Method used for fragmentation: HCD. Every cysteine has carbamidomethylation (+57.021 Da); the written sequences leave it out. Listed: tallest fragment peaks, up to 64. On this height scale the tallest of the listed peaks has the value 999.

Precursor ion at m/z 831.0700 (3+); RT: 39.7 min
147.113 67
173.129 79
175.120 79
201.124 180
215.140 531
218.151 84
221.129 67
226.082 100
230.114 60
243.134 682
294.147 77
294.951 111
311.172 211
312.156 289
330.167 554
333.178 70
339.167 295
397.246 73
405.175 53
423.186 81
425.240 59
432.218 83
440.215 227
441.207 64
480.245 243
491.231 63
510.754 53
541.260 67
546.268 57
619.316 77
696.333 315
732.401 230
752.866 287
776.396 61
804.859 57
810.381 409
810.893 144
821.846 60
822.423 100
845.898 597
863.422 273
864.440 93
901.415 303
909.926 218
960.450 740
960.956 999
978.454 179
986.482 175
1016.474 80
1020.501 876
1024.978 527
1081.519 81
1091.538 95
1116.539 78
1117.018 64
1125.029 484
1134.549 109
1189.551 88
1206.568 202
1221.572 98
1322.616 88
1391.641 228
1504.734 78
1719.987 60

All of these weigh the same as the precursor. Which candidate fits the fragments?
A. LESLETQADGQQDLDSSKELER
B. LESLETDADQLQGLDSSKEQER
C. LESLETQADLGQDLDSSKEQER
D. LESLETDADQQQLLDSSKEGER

C: LESLETQADLGQDLDSSKEQER. Matched b and y ions per candidate: 13 for A, 15 for B, 22 for C and 11 for D.

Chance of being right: 99%
Fragment ions:
960.956: y17^2+i
960.450: y17^2
243.134: b2
845.898: y15^2
330.167: b3
215.140: a2
1024.978: y18^2
1125.029: y20^2
810.381: y14^2
696.333: y12^2
901.415: y16-NH3^2
312.156: b3-H2O
752.866: y13^2
863.422: y7
1391.641: y12
909.926: y16^2
1206.568: y10
201.124: int(SL)
978.454: y8
1091.538: y9
1189.551: y21^2
432.218: y3
1081.519: y19^2
1016.474: y18-NH3^2
173.129: int(SL-CO)
175.120: y1
1504.734: y13
776.396: y6
230.114: int(TQ)
425.240: b4-H2O
546.268: y9^2